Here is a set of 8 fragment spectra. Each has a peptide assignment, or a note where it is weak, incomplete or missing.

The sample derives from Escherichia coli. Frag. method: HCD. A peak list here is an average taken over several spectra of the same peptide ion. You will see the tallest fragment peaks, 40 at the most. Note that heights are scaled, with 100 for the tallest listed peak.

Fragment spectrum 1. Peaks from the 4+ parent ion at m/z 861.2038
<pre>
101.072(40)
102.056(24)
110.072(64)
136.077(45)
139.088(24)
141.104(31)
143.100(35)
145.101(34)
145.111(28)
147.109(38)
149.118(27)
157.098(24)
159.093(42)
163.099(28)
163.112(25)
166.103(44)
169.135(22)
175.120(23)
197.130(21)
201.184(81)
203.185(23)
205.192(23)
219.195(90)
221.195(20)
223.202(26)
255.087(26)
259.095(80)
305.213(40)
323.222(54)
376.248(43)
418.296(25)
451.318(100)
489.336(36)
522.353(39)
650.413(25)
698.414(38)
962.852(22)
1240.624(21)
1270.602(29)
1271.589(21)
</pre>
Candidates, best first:
1. (itraq8)-ALYC(cam)TENNPPFDN(deam)GLLNAQLLQQAK(itraq8) (confidence 55%)
2. (itraq8)-ALYC(cam)TENN(deam)PPFDNGLLNAQLLQQAK(itraq8) (confidence 15%)
3. (itraq8)-ALYC(cam)TEN(deam)NPPFDNGLLNAQLLQQAK(itraq8) (confidence 10%)
4. (itraq8)-ALYC(cam)TENNPPFDNGLLN(deam)AQLLQQAK(itraq8) (confidence 10%)
Positional isomers that this scan does not fully resolve.
Source protein: Glutamate synthase [NADPH] large chain (gltB, P09831)
Protein positions: 1198-1222
Taxon: Escherichia coli
Ions assigned (best match): imm(Q) = 101.07 | imm(E) = 102.06 | imm(Y) = 136.08 | cleaved tag = 305.21 | b1 = 376.25 | y1 = 451.32 | b2 = 489.34 | y2 = 522.35 | y3 = 650.41 | b8 = 1270.60 | b8 M+1 = 1271.59

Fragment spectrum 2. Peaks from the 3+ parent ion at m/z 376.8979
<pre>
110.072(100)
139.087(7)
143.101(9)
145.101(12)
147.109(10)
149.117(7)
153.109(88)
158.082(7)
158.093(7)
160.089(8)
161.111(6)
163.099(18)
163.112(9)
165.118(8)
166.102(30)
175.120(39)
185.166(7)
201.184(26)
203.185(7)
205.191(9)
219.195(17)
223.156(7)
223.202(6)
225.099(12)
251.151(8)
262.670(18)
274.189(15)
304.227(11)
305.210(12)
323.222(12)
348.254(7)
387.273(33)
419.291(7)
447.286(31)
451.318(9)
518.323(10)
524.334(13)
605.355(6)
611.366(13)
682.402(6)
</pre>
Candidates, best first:
1. (itraq8)-AAASHLVR (confidence 99%)
Formula: C42[13C]7H85N16[15N]O13
Backbone bonds with an ion: 6 of 7
Source protein: 7alpha-hydroxysteroid dehydrogenase (hdhA, P0AET8)
Protein positions: 164-171
Taxon: Escherichia coli
Ions assigned: imm(H) = 110.07 | y1-NH3 = 158.09 | y1 = 175.12 | int(HL-CO) = 223.16 | int(SH) = 225.10 | int(HL) = 251.15 | y4++ = 262.67 | y2 = 274.19 | cleaved tag = 305.21 | a1 = 348.25 | y3 = 387.27 | a2 = 419.29 | b2 = 447.29 | b3 = 518.32 | y4 = 524.33 | b4 = 605.36 | y5 = 611.37 | y6 = 682.40

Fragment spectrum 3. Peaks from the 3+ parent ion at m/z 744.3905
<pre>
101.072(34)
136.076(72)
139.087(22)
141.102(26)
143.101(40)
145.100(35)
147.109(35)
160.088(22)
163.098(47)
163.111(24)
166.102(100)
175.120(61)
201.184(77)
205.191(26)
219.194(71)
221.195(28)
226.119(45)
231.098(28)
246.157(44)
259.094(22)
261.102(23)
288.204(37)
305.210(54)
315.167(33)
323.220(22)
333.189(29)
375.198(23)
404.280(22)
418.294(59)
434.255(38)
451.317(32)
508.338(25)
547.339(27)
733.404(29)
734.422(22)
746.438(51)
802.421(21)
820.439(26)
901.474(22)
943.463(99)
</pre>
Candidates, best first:
1. (itraq8)-EIADSLNQLPQQQTDAR (confidence 90%)
Formula: C86[13C]7H155N28[15N]O34
Backbone bonds with an ion: 7 of 16
Source protein: Miniconductance mechanosensitive channel MscM (mscM, P39285)
Protein positions: 133-149
Taxon: Escherichia coli
Ions assigned: imm(Q) = 101.07 | y1 = 175.12 | y2 = 246.16 | cleaved tag = 305.21 | int(SLN) = 315.17 | b1 = 434.26 | b2 = 547.34 | b4 = 733.40 | b5-H2O = 802.42 | b5 = 820.44 | y8 = 943.46

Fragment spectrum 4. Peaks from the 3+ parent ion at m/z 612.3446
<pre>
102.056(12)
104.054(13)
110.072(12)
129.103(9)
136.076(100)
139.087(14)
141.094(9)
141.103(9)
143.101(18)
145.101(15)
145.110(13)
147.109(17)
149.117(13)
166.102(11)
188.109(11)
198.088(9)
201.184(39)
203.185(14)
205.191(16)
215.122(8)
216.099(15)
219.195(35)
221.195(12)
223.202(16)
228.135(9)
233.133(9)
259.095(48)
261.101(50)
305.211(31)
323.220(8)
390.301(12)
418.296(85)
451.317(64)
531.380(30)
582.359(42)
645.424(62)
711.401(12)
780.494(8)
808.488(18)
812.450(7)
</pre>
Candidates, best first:
1. (itraq8)-ILNYTNTEMK(itraq8) (confidence 99%)
Formula: C67[13C]14H135N19[15N]2O24S
Backbone bonds with an ion: 8 of 9
Source protein: Uncharacterized lipoprotein YdcL (ydcL, P64451)
Protein positions: 93-102
Taxon: Escherichia coli
Ions assigned: imm(E) = 102.06 | imm(M) = 104.05 | imm(Y) = 136.08 | int(TN-H2O) = 198.09 | int(TN) = 216.10 | int(LN) = 228.14 | cleaved tag = 305.21 | a1 = 390.30 | b1 = 418.30 | y1 = 451.32 | b2 = 531.38 | y2 = 582.36 | b3 = 645.42 | y3 = 711.40 | a4 = 780.49 | b4 = 808.49 | y4 = 812.45

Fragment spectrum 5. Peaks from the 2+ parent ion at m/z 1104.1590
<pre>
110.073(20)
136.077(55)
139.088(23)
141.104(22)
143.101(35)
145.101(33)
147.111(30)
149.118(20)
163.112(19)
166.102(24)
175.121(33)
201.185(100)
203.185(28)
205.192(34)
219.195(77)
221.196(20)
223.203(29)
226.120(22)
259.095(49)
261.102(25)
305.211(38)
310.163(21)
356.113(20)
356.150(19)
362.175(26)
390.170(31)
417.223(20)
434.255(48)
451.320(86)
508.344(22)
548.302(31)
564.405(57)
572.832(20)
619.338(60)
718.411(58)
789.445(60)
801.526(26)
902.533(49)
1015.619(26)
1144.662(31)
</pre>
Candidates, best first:
1. (itraq8)-ENAVALIEAVLTDLK(itraq8) (confidence 99%)
Formula: C85[13C]14H171N23[15N]2O30
Backbone bonds with an ion: 10 of 14
Ions assigned: cleaved tag = 305.21 | b1 = 434.26 | y1 = 451.32 | b2 = 548.30 | y2 = 564.41 | b3 = 619.34 | b4 = 718.41 | b5 = 789.45 | b6 = 902.53 | b7 = 1015.62 | b8 = 1144.66

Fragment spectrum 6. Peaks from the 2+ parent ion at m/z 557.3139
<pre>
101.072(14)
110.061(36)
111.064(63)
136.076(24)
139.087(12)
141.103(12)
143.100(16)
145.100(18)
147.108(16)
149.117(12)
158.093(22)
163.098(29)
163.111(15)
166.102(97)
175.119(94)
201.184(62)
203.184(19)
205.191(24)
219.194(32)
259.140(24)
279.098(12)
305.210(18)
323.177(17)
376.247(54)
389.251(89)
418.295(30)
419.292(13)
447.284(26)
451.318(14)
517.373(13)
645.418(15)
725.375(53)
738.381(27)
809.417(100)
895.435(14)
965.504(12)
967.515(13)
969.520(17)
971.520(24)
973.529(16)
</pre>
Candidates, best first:
1. (itraq8)-AAYDLTR (confidence 98%)
Formula: C42[13C]7H80N13[15N]O15
Backbone bonds with an ion: 4 of 6
Source protein: sn-glycerol-3-phosphate-binding periplasmic protein UgpB (ugpB, P0AG80)
Protein positions: 352-358
Taxon: Escherichia coli
Ions assigned: imm(Y) = 136.08 | y1-NH3 = 158.09 | y1 = 175.12 | y2-NH3 = 259.14 | cleaved tag = 305.21 | b1 = 376.25 | y3 = 389.25 | a2 = 419.29 | b2 = 447.28 | b4 = 725.38 | y6 = 738.38

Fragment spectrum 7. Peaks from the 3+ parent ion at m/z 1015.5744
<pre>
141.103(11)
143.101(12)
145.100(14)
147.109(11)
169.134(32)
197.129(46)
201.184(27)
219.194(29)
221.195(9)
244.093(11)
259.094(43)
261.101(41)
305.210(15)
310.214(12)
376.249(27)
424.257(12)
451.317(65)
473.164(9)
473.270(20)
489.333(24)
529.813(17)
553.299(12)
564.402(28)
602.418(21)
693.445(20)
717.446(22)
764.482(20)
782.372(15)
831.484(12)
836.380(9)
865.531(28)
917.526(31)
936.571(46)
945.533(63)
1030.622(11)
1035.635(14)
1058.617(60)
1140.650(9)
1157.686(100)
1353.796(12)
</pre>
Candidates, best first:
1. (itraq8)-ALLDNNIVPVINENDAVATAEIK(itraq8) (confidence 99%)
Formula: C120[13C]14H226N34[15N]2O43
Backbone bonds with an ion: 16 of 22
Source protein: Glutamate 5-kinase (proB, P0A7B5)
Protein positions: 123-145
Taxon: Escherichia coli
Ions assigned: int(VP-CO) = 169.13 | int(VP) = 197.13 | int(NE) = 244.09 | cleaved tag = 305.21 | int(IVP) = 310.21 | b1 = 376.25 | y5-H2O++ = 424.26 | y1 = 451.32 | int(NEND) = 473.16 | b2 = 489.33 | int(PVINE) = 553.30 | y2 = 564.40 | b3 = 602.42 | y3 = 693.45 | b4 = 717.45 | y4 = 764.48 | b5 = 831.48 | y5 = 865.53 | a6 = 917.53 | y6 = 936.57 | b6 = 945.53 | a7 = 1030.62 | y7 = 1035.64 | b7 = 1058.62 | b8-NH3 = 1140.65 | b8 = 1157.69 | b10 = 1353.80

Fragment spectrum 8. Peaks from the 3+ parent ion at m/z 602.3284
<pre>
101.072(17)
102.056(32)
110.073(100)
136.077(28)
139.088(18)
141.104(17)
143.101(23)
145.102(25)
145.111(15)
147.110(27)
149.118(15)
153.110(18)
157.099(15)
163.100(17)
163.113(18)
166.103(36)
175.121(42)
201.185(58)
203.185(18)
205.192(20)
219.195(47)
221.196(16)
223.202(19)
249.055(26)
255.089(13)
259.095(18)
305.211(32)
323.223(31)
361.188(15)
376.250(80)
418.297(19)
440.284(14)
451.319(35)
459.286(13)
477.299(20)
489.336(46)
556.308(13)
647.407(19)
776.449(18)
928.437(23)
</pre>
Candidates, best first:
1. (itraq8)-ALVGSGIEAQVN(deam)GER (confidence 90%)
Formula: C69[13C]7H129N22[15N]O27
Backbone bonds with an ion: 4 of 14
Source protein: Zinc/cadmium/lead-transporting P-type ATPase (zntA, P37617)
Protein positions: 500-514
Taxon: Escherichia coli
Ions assigned: imm(Q) = 101.07 | imm(E) = 102.06 | y1 = 175.12 | cleaved tag = 305.21 | y3 = 361.19 | b1 = 376.25 | b2 = 489.34